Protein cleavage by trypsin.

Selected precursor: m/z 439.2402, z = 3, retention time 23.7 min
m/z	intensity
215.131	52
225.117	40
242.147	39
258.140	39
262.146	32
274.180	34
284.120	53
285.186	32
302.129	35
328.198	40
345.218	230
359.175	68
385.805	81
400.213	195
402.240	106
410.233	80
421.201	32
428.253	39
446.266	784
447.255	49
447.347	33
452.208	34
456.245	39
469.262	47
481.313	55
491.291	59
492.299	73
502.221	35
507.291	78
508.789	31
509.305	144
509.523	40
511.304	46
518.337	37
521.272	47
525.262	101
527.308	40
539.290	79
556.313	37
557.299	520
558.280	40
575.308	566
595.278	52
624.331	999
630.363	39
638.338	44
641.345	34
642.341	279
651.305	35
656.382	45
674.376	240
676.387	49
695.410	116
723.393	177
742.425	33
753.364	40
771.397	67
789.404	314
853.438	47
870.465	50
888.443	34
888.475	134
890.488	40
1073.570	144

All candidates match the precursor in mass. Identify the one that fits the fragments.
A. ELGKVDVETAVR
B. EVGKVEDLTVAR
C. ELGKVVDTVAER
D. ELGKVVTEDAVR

(A)
The b and y ions that match come to 10 for A, 5 for B, 5 for C and 5 for D.

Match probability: 0.99
Peak labels: b2-H2O (225.12), y3-NH3 (328.20), y3 (345.22), internal-GKVD (400.21), b4-H2O (410.23), b4 (428.25), y4 (446.27), y9^2 (508.79), b5-H2O (509.31), b5 (527.31), y5-H2O (557.30), y5-NH3 (558.28), y5 (575.31), b6-H2O (624.33), b6 (642.34), y6-H2O (656.38), y6 (674.38), b7-H2O (723.39), y7-H2O (771.40), y7 (789.40), b8-NH3 (853.44), b8 (870.47), y8 (888.48), y10 (1073.57)